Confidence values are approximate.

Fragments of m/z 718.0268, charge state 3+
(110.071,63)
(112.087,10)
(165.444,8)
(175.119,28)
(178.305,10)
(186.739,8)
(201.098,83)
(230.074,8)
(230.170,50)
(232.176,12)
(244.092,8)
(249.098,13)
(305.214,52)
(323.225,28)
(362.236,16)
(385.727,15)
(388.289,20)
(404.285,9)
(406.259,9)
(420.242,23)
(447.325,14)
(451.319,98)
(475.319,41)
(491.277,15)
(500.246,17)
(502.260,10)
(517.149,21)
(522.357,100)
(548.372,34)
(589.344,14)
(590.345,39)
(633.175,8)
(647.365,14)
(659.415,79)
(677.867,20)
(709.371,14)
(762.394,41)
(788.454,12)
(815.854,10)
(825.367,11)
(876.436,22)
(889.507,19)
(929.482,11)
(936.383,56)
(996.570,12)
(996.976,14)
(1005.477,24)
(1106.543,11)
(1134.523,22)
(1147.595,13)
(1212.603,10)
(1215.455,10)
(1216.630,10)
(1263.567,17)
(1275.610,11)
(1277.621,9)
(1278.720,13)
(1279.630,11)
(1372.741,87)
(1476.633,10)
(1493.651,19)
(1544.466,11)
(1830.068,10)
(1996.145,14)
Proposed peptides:
* [TMTpro]-GIDGDNEEETEHAK[TMTpro] [almost certain]
Calculated monoisotopic mass: 2151.0577 Da
Error: +0.4 ppm
Share of listed intensity explained: 49%
Bonds covered: 13 of 13
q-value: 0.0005
Protein's organism: Mus musculus
Observed mass: 2151.059 Da
Peptide ends: one end was not made by the enzyme
Peak identities: {"imm H": 110.071, "internal-NE": 244.092, "cleaved tag": 305.214, "b1": 362.236, "y4-H2O^2": 385.727, "a2": 447.325, "y1": 451.319, "b2": 475.319, "y2": 522.357, "b3": 590.345, "b4": 647.365, "y3": 659.415, "b5": 762.394, "y4": 788.454, "b12^2": 815.854, "b6": 876.436, "y5": 889.507, "b7": 1005.477, "b8": 1134.523, "y7": 1147.595, "b9": 1263.567, "b11-NH3": 1476.633, "b11": 1493.651}

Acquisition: organism=Mus musculus. The sample: strain: C57BL/6J; genotype: wild type; mixed in run: ages 6, 15, 24 and 30 months. enzyme=trypsin. Instrument | Orbitrap Fusion Lumos.